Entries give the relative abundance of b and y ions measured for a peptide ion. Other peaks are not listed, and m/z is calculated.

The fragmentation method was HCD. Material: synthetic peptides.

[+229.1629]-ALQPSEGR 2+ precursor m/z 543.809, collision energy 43
- 175.119 | 56 (y1)
- 232.140 | 80 (y2)
- 301.207 | 55 (b1)
- 414.291 | 62 (b2)
- 542.350 | 100 (b3)
- 545.268 | 43 (y5)
- 673.326 | 9 (y6)
- 726.435 | 11 (b5)
- 786.410 | 22 (y7)
- 855.477 | 11 (b6)

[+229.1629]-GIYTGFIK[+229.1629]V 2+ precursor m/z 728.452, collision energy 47
- 287.192 | 100 (b1)
- 400.276 | 64 (b2)
- 475.344 | 33 (y2)
- 563.339 | 34 (b3)
- 588.428 | 13 (y3)
- 664.387 | 22 (b4)
- 721.408 | 42 (b5)
- 735.497 | 5 (y4)
- 792.518 | 7 (y5)
- 868.477 | 19 (b6)
- 893.566 | 5 (y6)
- 981.561 | 5 (b7)
- 1056.629 | 3 (y7)

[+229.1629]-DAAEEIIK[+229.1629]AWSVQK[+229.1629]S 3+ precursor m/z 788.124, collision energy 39
- 345.197 | 76 (b1)
- 416.234 | 35 (b2)
- 463.308 | 37 (y2)
- 487.271 | 32 (b3)
- 591.366 | 34 (y3)
- 616.314 | 39 (b4)
- 664.895 | 57 (b8^2+)
- 690.435 | 25 (y4)
- 696.424 | 20 (y8^2+)
- 700.414 | 44 (b9^2+)
- 745.357 | 100 (b5)
- 777.467 | 45 (y5)
- 793.453 | 26 (b10^2+)
- 836.969 | 24 (b11^2+)
- 858.441 | 59 (b6)
- 886.503 | 13 (b12^2+)
- 950.533 | 14 (b13^2+)
- 963.546 | 40 (y6)
- 971.525 | 38 (b7)
- 1034.583 | 30 (y7)

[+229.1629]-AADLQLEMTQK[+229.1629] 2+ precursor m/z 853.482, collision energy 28
- 301.207 | 26 (b1)
- 372.244 | 18 (b2)
- 376.276 | 31 (y1)
- 487.271 | 100 (b3)
- 504.334 | 18 (y2)
- 600.355 | 21 (b4)
- 605.382 | 21 (y3)
- 728.414 | 29 (b5)
- 736.422 | 22 (y4)
- 841.498 | 19 (b6)
- 865.465 | 20 (y5)
- 970.541 | 15 (b7)
- 978.549 | 15 (y6)
- 1101.581 | 7 (b8)
- 1106.608 | 8 (y7)
- 1202.629 | 4 (b9)
- 1219.692 | 21 (y8)
- 1330.687 | 3 (b10)
- 1334.719 | 4 (y9)
- 1405.756 | 4 (y10)

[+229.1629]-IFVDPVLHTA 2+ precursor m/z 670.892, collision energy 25
- 191.103 | 2 (y2)
- 328.162 | 56 (y3)
- 343.254 | 8 (b1)
- 441.246 | 15 (y4)
- 490.323 | 3 (b2)
- 575.845 | 93 (b8^2+)
- 589.391 | 5 (b3)
- 626.369 | 84 (b9^2+)
- 637.367 | 57 (y6)
- 704.418 | 100 (b4)
- 801.471 | 2 (b5)
- 900.539 | 25 (b6)
- 998.531 | 2 (y9)
- 1013.623 | 51 (b7)

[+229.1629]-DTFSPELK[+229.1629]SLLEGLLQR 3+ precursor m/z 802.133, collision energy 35
- 175.119 | 83 (y1)
- 345.197 | 100 (b1)
- 446.245 | 33 (b2)
- 586.367 | 100 (y5)
- 593.313 | 50 (b3)
- 680.345 | 83 (b4)
- 688.895 | 83 (b8^2+)
- 693.438 | 33 (y10^2+)
- 715.410 | 33 (y6)
- 732.411 | 67 (b9^2+)
- 749.980 | 67 (y11^2+)
- 788.953 | 67 (b10^2+)
- 828.494 | 33 (y7)
- 845.495 | 67 (b11^2+)
- 863.027 | 83 (y13^2+)
- 906.441 | 33 (b6)
- 906.543 | 17 (y14^2+)
- 910.016 | 67 (b12^2+)
- 938.527 | 100 (b13^2+)
- 941.578 | 33 (y8)
- 980.077 | 17 (y15^2+)
- 995.069 | 67 (b14^2+)
- 1028.610 | 50 (y9)
- 1030.601 | 67 (y16^2+)
- 1051.611 | 17 (b15^2+)
- 1115.640 | 50 (b16^2+)

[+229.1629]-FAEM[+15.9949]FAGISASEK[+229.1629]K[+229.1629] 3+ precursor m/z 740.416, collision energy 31
- 367.270 | 62 (y2^2+)
- 376.276 | 45 (y1)
- 377.239 | 63 (b1)
- 431.792 | 14 (y3^2+)
- 448.276 | 39 (b2)
- 475.308 | 59 (y4^2+)
- 510.826 | 49 (y5^2+)
- 554.342 | 87 (y6^2+)
- 577.318 | 78 (b3)
- 610.884 | 26 (y7^2+)
- 639.395 | 70 (y8^2+)
- 674.914 | 68 (y9^2+)
- 724.354 | 50 (b4)
- 733.534 | 34 (y2)
- 748.448 | 83 (y10^2+)
- 821.966 | 49 (y11^2+)
- 862.576 | 25 (y3)
- 871.422 | 33 (b5)
- 886.487 | 43 (y12^2+)
- 922.005 | 97 (y13^2+)
- 922.487 | 92 (b13^2+)
- 942.459 | 27 (b6)
- 949.608 | 63 (y4)
- 1020.645 | 37 (y5)
- 1107.677 | 100 (y6)
- 1112.565 | 24 (b8)
- 1277.783 | 43 (y8)

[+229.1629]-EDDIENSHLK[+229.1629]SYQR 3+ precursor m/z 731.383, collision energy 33
- 175.119 | 49 (y1)
- 303.178 | 6 (y2)
- 359.213 | 20 (b1)
- 466.241 | 6 (y3)
- 474.240 | 41 (b2)
- 512.311 | 14 (y6^2+)
- 553.273 | 20 (y4)
- 580.841 | 16 (y7^2+)
- 585.267 | 16 (b8^2+)
- 589.267 | 86 (b3)
- 624.357 | 18 (y8^2+)
- 641.809 | 6 (b9^2+)
- 681.378 | 53 (y9^2+)
- 702.351 | 14 (b4)
- 745.899 | 12 (y10^2+)
- 802.441 | 100 (y11^2+)
- 820.438 | 18 (b10^2+)
- 831.393 | 29 (b5)
- 859.955 | 35 (y12^2+)
- 863.954 | 6 (b11^2+)
- 910.531 | 18 (y5)
- 917.468 | 31 (y13^2+)
- 1009.515 | 41 (b13^2+)
- 1023.615 | 10 (y6)
- 1032.468 | 20 (b7)

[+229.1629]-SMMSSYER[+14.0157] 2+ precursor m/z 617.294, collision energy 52
- 189.135 | 100 (y1)
- 317.202 | 68 (b1)
- 318.177 | 3 (y2)
- 328.156 | 2 (y5^2+)
- 448.243 | 56 (b2)
- 481.241 | 2 (y3)
- 568.273 | 2 (y4)
- 579.283 | 31 (b3)
- 655.305 | 2 (y5)
- 666.315 | 21 (b4)
- 753.347 | 5 (b5)
- 786.345 | 2 (y6)